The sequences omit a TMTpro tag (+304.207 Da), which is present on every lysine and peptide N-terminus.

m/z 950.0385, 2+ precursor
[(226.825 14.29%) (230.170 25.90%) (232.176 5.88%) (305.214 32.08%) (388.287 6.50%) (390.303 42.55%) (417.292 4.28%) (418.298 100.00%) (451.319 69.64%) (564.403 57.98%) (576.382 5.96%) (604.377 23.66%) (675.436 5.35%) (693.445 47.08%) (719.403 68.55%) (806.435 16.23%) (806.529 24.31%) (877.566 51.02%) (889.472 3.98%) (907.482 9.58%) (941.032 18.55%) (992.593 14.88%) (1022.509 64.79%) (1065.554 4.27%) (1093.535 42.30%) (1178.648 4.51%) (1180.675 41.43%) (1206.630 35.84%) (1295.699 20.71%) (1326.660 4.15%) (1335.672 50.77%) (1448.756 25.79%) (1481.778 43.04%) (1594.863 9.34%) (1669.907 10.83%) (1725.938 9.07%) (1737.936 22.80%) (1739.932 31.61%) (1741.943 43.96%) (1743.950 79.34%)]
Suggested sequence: IWDSTDALELK
Match confidence: 99%
Could also be: none in contention
Theoretical neutral mass: 1898.0646 Da; Error: -1.1 ppm; Order not fixed by the main ion series: none
Labelled peaks:
[(226.825 14.29%)(?) (230.170 25.90%)(?) (232.176 5.88%)(?) (305.214 32.08%)(whole tag) (388.287 6.50%)(?) (390.303 42.55%)(a1) (417.292 4.28%)(?) (418.298 100.00%)(b1) (451.319 69.64%)(y1) (564.403 57.98%)(y2) (576.382 5.96%)(a2) (604.377 23.66%)(b2) (675.436 5.35%)(y3-H2O) (693.445 47.08%)(y3) (719.403 68.55%)(b3) (806.435 16.23%)(b4) (806.529 24.31%)(y4) (877.566 51.02%)(y5) (889.472 3.98%)(b5-H2O) (907.482 9.58%)(b5) (941.032 18.55%)(parent-H2O^2+) (992.593 14.88%)(y6) (1022.509 64.79%)(b6) (1065.554 4.27%)(?) (1093.535 42.30%)(?) (1178.648 4.51%)(?) (1180.675 41.43%)(y8) (1206.630 35.84%)(b8) (1295.699 20.71%)(y9) (1326.660 4.15%)(?) (1335.672 50.77%)(b9) (1448.756 25.79%)(b10) (1481.778 43.04%)(y10) (1594.863 9.34%)(?) (1669.907 10.83%)(?) (1725.938 9.07%)(?) (1737.936 22.80%)(?) (1739.932 31.61%)(?) (1741.943 43.96%)(?) (1743.950 79.34%)(?)]

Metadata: Digested with trypsin. The measurements were made on Orbitrap Fusion Lumos.